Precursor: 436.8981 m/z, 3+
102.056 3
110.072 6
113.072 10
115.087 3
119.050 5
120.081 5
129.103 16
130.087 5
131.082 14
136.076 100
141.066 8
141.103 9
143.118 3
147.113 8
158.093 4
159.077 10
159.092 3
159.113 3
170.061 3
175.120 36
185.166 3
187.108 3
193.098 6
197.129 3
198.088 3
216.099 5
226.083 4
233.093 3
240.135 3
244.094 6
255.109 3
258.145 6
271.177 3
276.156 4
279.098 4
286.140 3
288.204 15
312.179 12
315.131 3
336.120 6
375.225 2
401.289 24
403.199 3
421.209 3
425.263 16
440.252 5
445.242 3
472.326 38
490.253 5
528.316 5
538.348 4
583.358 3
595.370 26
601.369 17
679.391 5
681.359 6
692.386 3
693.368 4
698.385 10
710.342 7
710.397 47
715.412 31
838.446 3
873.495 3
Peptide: K[Carbamidomethyl]SLAAAGYDVEK
Chance of being right: 0.45
Other contenders: [Carbamidomethyl]-KSLAAAGYDVEK, 0.10
Too few site-determining ions to place the modification firmly.
Fragment annotation (top candidate):
147.11  y(1)
276.16  y(2)
375.23  y(3)
490.25  y(4)
710.34  y(6)
528.32  b(5)
129.10  y(1)-H2O
130.09  y(1)-NH3
258.15  y(2)-H2O
440.25  b(4)-NH3
336.12  int(GYD)
102.06  immonium E
136.08  immonium Y

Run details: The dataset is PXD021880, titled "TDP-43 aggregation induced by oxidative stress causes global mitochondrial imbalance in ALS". Sample: Mus musculus. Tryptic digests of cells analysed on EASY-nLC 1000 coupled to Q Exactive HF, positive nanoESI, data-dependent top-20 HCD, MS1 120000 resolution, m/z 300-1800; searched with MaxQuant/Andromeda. Cleaved with trypsin. Instrument for these spectra: Q Exactive HF. These are deconvoluted peaks, so an ion of higher charge, the precursor included, can appear at its 1+ m/z.